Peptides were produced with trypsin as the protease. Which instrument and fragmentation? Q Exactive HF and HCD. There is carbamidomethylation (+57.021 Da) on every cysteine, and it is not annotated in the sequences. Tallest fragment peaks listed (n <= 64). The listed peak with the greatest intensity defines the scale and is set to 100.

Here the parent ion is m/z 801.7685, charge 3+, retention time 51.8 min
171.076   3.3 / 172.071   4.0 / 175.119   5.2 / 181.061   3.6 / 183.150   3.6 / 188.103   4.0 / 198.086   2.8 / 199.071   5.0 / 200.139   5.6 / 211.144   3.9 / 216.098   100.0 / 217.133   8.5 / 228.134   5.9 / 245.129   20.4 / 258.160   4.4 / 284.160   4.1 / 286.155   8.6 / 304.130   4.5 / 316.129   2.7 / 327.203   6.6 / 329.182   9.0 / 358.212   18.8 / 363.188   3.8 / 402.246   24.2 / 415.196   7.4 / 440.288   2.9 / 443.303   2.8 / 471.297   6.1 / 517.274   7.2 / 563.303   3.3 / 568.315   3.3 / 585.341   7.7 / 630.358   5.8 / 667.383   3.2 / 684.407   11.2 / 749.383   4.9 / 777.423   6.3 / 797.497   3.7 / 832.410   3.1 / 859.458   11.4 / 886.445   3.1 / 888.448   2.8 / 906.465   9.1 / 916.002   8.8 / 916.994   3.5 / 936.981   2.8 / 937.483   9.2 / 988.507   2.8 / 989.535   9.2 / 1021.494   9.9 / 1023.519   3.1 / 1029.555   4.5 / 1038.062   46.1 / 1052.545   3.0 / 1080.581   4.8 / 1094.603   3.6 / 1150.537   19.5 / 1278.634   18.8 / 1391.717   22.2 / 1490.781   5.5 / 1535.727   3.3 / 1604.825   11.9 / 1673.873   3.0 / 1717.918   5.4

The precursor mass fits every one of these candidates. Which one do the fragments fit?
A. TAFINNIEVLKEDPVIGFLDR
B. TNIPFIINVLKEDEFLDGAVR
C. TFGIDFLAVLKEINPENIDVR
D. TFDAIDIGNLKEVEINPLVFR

(B)

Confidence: very high
Fragment assignments: 175.119 [y1], 402.246 [y4], 517.274 [y5], 630.358 [y6], 777.423 [y7], 906.465 [y8], 1021.494 [y9], 1150.537 [y10], 1278.634 [y11], 1391.717 [y12], 1490.781 [y13], 1604.825 [y14], 1717.918 [y15], 859.458 [y15²⁺], 916.002 [y16²⁺], 989.535 [y17²⁺], 1038.062 [y18²⁺], 1094.603 [y19²⁺], 216.098 [b2], 329.182 [b3], 1029.555 [y18-NH3²⁺], 198.086 [b2-H2O], 199.071 [b2-NH3], 188.103 [a2], 183.150 [internal IP-CO], 200.139 [internal NI-CO], 211.144 [internal IP], 217.133 [internal PF-CO], 228.134 [internal NI], 245.129 [internal PF], 327.203 [internal INV], 358.212 [internal IPF], 440.288 [internal IINV], 471.297 [internal IPFI], 585.341 [internal PFIIN], 684.407 [internal PFIINV]